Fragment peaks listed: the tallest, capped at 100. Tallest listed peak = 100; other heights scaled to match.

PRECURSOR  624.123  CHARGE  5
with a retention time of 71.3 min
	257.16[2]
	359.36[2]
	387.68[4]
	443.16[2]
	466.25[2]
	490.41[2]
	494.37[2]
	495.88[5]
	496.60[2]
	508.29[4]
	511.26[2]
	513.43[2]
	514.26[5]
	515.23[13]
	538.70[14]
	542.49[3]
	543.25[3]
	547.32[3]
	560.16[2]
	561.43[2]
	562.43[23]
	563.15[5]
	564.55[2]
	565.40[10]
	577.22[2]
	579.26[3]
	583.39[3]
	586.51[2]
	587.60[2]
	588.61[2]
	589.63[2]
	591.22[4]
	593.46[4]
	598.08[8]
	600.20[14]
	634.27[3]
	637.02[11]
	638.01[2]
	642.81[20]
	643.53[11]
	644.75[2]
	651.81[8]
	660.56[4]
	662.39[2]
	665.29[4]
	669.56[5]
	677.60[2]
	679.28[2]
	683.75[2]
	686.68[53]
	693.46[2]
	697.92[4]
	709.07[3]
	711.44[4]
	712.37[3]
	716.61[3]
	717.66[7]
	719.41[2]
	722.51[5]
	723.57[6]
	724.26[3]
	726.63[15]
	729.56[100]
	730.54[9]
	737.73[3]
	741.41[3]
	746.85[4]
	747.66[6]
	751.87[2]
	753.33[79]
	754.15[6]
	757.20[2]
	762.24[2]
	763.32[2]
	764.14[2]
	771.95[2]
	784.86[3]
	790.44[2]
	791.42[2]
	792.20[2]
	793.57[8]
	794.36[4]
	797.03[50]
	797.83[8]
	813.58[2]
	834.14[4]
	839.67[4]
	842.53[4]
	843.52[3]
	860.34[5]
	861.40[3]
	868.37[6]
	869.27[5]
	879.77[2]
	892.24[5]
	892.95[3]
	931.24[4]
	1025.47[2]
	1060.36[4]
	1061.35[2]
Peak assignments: 490.41 (y4+), 538.70 (y13+++), 562.43 (y14+++ +A), 600.20 (y15+++ +L), 642.81 (y16+++ +Q), 753.33 (y19+++ +AEM), 797.03 (y20+++ +M), 514.26 (b5+), 860.34 (b8+ +SQM), 1060.36 (b10+ +AE), 686.68 (y17+++ or y11++), 729.56 (y18+++ or b7+), 861.40 (b8+ 13C), 1061.35 (b10+ 13C)
Candidates, best first:
* LTDLASQMAEMQLAELRAEIKHFVSER 99%
PTMs: none
Molecular formula: C134H222N38O43S2
Monoisotopic mass: 3115.5794 Da
Matched intensity: 53%
Bonds covered: 9 of 26
Protein: SPATS2-like protein (SPATS2L, Q9NUQ6)
Measured neutral mass: 3115.579 Da
Order not shown by the fragments: L1-A5, S6-Q7, A9-E10, E15-F23, V24-R27

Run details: The biological source of the sample is Homo sapiens. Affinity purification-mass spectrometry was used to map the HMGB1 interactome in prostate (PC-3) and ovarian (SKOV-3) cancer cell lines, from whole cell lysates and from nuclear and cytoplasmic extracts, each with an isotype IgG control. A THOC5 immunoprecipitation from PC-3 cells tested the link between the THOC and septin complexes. Recorded for this sample: material: cancer cells. The proteins had been digested by trypsin. MS2 spectra: CID, acquired on LTQ Orbitrap Velos. Fragment m/z values are accurate only to about 0.5.